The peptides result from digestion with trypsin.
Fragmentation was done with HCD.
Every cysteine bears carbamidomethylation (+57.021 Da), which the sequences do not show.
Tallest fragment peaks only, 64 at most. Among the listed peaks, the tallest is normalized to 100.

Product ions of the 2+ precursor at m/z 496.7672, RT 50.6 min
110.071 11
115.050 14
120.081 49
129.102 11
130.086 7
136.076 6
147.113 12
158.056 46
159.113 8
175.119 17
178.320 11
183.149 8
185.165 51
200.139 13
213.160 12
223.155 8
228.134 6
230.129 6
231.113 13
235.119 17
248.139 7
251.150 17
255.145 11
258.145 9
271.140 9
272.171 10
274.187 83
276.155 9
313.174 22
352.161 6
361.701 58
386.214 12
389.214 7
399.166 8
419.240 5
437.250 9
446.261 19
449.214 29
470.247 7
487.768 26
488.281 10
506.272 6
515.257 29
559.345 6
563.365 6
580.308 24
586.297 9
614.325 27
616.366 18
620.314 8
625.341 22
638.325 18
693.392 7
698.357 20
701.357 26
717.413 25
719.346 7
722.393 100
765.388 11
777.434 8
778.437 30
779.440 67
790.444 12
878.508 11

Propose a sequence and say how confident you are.
[Carbamyl]-NLPHVDVR
Posterior probability: 85%
Close rivals: something unlisted [15%]

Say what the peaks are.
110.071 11 H immonium
115.050 14 unassigned
120.081 49 unassigned
129.102 11 unassigned
130.086 7 unassigned
136.076 6 unassigned
147.113 12 unassigned
158.056 46 b1
159.113 8 unassigned
175.119 17 y1
178.320 11 unassigned
183.149 8 unassigned
185.165 51 unassigned
200.139 13 unassigned
213.160 12 unassigned
223.155 8 unassigned
228.134 6 unassigned
230.129 6 unassigned
231.113 13 unassigned
235.119 17 unassigned
248.139 7 unassigned
251.150 17 unassigned
255.145 11 unassigned
258.145 9 unassigned
271.140 9 b2
272.171 10 unassigned
274.187 83 y2
276.155 9 unassigned
313.174 22 y5 2+
352.161 6 internal-HVD
361.701 58 y6 2+
386.214 12 unassigned
389.214 7 y3
399.166 8 unassigned
419.240 5 unassigned
437.250 9 unassigned
446.261 19 unassigned
449.214 29 internal-PHVD
470.247 7 unassigned
487.768 26 unassigned
488.281 10 y4
506.272 6 unassigned
515.257 29 unassigned
559.345 6 unassigned
563.365 6 unassigned
580.308 24 unassigned
586.297 9 unassigned
614.325 27 unassigned
616.366 18 unassigned
620.314 8 unassigned
625.341 22 y5
638.325 18 unassigned
693.392 7 unassigned
698.357 20 unassigned
701.357 26 unassigned
717.413 25 unassigned
719.346 7 b6
722.393 100 y6
765.388 11 unassigned
777.434 8 unassigned
778.437 30 unassigned
779.440 67 unassigned
790.444 12 unassigned
878.508 11 unassigned

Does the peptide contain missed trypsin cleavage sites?
Zero.

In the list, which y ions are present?
y1, y2, y3, y4, y5 and y6.

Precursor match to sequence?
The m/z calculates to 496.7672, so the error is -0.1 ppm.